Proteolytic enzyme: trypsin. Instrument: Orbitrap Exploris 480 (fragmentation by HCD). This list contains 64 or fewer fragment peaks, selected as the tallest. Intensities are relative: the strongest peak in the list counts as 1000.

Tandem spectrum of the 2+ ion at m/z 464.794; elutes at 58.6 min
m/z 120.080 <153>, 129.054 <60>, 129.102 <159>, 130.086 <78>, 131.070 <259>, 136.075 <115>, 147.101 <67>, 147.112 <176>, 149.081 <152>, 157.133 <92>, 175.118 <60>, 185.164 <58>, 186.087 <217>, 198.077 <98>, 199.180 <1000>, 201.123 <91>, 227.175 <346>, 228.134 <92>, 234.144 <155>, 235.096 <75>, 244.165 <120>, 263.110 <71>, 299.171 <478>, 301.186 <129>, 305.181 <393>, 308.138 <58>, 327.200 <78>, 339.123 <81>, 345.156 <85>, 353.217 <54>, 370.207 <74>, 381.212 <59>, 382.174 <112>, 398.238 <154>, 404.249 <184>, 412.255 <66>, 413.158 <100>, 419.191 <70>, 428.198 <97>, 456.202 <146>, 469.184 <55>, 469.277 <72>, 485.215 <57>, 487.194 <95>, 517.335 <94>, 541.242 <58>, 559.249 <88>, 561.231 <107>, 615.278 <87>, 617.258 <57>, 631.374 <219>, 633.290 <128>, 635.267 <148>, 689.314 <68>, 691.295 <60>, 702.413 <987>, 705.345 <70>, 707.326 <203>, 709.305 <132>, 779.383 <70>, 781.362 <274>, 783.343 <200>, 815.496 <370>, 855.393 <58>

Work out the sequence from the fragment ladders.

The precursor, m/z 464.794 with charge state 2+, has neutral mass 927.573 Da.

The y series is read from the C-terminus and starts from water plus a proton (19.018):
y1 147.112: +128.094 = K
y2 234.144: +87.032 = S
y3 305.181: +71.037 = A
y4 404.249: +99.068 = V
y5 517.335: +113.086 = L/I
y6 631.374: +114.039 = N
y7 702.413: +71.039 = A
y8 815.496: +113.083 = L/I
MH+ minus the last y ion: 113.08 = L/I

b series read N-terminus first; origin at a proton (1.007):
b2 227.175: +226.168 = a mass that would fit L/I + L/I
b4 412.255: +185.080 = a gap consistent with A + N, or G + Q

Result: ILANLVASK, 927.575 Da (calculated). The masses do not tell L from I, so that choice is not read from the ladders.

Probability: 0.99
Peak labels: y(1)+ = 147.112 | y(2)+ = 234.144 | y(3)+ = 305.181 | y(4)+ = 404.249 | y(5)+ = 517.335 | y(6)+ = 631.374 | y(7)+ = 702.413 | y(8)+ = 815.496 | b(2)+ = 227.175 | b(4)+ = 412.255 | y(1)-H2O+ = 129.102 | y(1)-NH3+ = 130.086 | a(2)+ = 199.180 | int(AN) = 186.087 | int(NL) = 228.134 | int(LAN) = 299.171 | int(NLV) = 327.200 | int(ANLV) = 398.238